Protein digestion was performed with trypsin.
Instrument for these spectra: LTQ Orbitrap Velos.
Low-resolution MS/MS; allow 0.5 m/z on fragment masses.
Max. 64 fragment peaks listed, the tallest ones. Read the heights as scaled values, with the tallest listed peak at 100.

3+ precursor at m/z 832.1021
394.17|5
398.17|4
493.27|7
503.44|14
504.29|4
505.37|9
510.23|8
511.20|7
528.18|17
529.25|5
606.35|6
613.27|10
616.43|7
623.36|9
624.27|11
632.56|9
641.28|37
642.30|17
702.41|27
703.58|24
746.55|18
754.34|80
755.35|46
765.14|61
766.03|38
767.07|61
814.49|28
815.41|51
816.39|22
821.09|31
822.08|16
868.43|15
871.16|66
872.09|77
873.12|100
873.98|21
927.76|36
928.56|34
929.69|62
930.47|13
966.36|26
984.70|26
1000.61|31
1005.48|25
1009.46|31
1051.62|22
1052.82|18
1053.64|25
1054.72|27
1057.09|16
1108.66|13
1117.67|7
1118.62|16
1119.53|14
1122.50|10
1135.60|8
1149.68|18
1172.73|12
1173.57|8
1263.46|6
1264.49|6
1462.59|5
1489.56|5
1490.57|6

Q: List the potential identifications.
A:
  NFEHLIPDAPELIHDFLVNEK(+4): very strong, 99%

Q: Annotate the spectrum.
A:
394.17: y3
493.27: y4
503.44: y8++
528.18: b4
529.25: b4 iso1
606.35: y5
616.43: y10++
623.36: b11-H2O++ or b5-H2O
632.56: b11++
641.28: b5
642.30: b5 iso1
754.34: b6
755.35: b6 iso1
765.14: y13++
868.43: y7
871.16: y15++
927.76: y16++
966.36: b8
1005.48: y8
1118.62: y9
1119.53: y9 iso1
1172.73: b20++
1263.46: b11
1264.49: b11 iso1
1489.56: b13

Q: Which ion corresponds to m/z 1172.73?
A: m/z 1172.73 represents b20++, namely the first 20 residues (NFEHLIPDAPELIHDFLVNE), charge 2+.